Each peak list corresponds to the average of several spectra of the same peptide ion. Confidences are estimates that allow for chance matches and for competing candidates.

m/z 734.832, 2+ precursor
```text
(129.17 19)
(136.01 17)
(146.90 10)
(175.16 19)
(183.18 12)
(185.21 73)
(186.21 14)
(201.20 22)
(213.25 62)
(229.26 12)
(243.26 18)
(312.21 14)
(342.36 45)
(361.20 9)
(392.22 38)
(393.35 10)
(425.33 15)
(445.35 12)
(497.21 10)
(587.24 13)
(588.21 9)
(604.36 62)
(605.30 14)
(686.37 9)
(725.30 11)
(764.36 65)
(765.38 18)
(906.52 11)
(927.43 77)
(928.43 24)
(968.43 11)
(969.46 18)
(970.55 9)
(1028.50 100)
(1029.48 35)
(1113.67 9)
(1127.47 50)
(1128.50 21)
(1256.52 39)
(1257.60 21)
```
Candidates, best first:
1. VLEVTYC(+57.02)PDC(+57.02)GR - high
Modifications: carbamidomethylation on C7 and carbamidomethylation on C10; Molecular formula: C61H97N17O21S2; Bonds covered: 8 of 11; Residues whose order the peaks leave open: V1-L2, P8-D9, C10-G11
Fragment matches:
```text
(129.17 19) n/a
(136.01 17) imm. Y
(146.90 10) n/a
(175.16 19) y1
(183.18 12) n/a
(185.21 73) a2
(186.21 14) n/a
(201.20 22) n/a
(213.25 62) b2
(229.26 12) n/a
(243.26 18) n/a
(312.21 14) n/a
(342.36 45) b3
(361.20 9) n/a
(392.22 38) y3
(393.35 10) y3+i
(425.33 15) n/a
(445.35 12) n/a
(497.21 10) n/a
(587.24 13) y5-NH3
(588.21 9) n/a
(604.36 62) y5
(605.30 14) y5+i
(686.37 9) n/a
(725.30 11) n/a
(764.36 65) y6
(765.38 18) y6+i
(906.52 11) n/a
(927.43 77) y7
(928.43 24) y7+i
(968.43 11) n/a
(969.46 18) n/a
(970.55 9) n/a
(1028.50 100) y8
(1029.48 35) y8+i
(1113.67 9) n/a
(1127.47 50) y9
(1128.50 21) y9+i
(1256.52 39) y10
(1257.60 21) y10+i
```

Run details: Species sampled: Zea mays. Ion dissociation was performed by HCD. Expect fragment mass errors of up to 0.5 m/z.